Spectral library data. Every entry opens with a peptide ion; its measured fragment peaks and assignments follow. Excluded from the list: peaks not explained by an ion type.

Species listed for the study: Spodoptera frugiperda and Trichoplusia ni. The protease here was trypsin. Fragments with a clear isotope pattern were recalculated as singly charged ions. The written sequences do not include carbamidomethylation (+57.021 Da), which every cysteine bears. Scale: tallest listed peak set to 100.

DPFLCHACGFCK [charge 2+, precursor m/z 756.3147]
110.072 | 21.57 "immonium H"
120.081 | 100.00 "immonium F"
129.102 | 31.74 "y1-H2O"
130.086 | 20.63 "y1-NH3"
133.043 | 22.80 "immonium C(cam)"
147.113 | 29.44 "y1"
185.092 | 30.10 "a2"
209.105 | 4.99 "internal HA"
213.087 | 34.79 "b2"
217.134 | 24.01 "internal PF-CO"
245.129 | 24.96 "internal PF"
289.134 | 8.32 "y2-H2O"
290.115 | 7.60 "y2-NH3"
298.097 | 11.58 "internal CH"
307.143 | 44.73 "y2"
342.145 | 16.81 "b3-H2O"
358.213 | 7.50 "internal PFL"
360.155 | 48.54 "b3"
365.127 | 6.86 "internal CGF"
369.135 | 6.92 "internal CHA"
411.182 | 4.20 "internal LCH"
454.214 | 6.52 "y3"
473.241 | 7.71 "b4"
482.217 | 4.23 "internal LCHA"
511.235 | 14.69 "y4"
529.163 | 3.56 "internal CHAC"
655.306 | 3.71 "internal PFLCH"
671.262 | 29.96 "y5"
726.344 | 4.31 "internal PFLCHA"
742.301 | 37.72 "y6"
770.333 | 5.51 "b6"
841.359 | 4.14 "b7"
879.360 | 37.48 "y7"
1022.371 | 5.38 "y8-NH3"
1039.389 | 53.71 "y8"
1152.473 | 26.68 "y9"
1299.544 | 16.61 "y10"
1396.594 | 23.30 "y11"
Est. probability: 0.99

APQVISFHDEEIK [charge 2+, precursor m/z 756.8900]
110.072 | 43.33 "immonium H"
120.081 | 32.84 "immonium F"
129.102 | 62.06 "y1-H2O"
130.087 | 34.30 "y1-NH3"
141.102 | 58.74 "a2"
147.113 | 62.74 "y1"
169.097 | 41.04 "b2"
183.113 | 32.01 "internal IS-H2O"
200.139 | 24.73 "internal QV-CO"
201.124 | 13.01 "internal IS"
226.119 | 100.00 "internal PQ"
228.134 | 56.25 "internal QV"
260.197 | 32.32 "y2"
279.146 | 16.70 "b3-H2O"
297.157 | 49.66 "b3"
325.187 | 58.20 "internal PQV"
368.230 | 23.29 "a4"
396.225 | 50.98 "b4"
511.176 | 13.72 "internal HDEE"
518.285 | 16.94 "y4"
578.330 | 18.65 "b6-H2O"
633.310 | 24.62 "y5"
770.366 | 39.72 "y6"
917.438 | 25.02 "y7"
986.457 | 15.80 "y8-H2O"
1004.470 | 85.89 "y8"
1117.554 | 78.96 "y9"
1216.623 | 43.53 "y10"
1441.740 | 13.01 "y12"
Est. probability: 0.99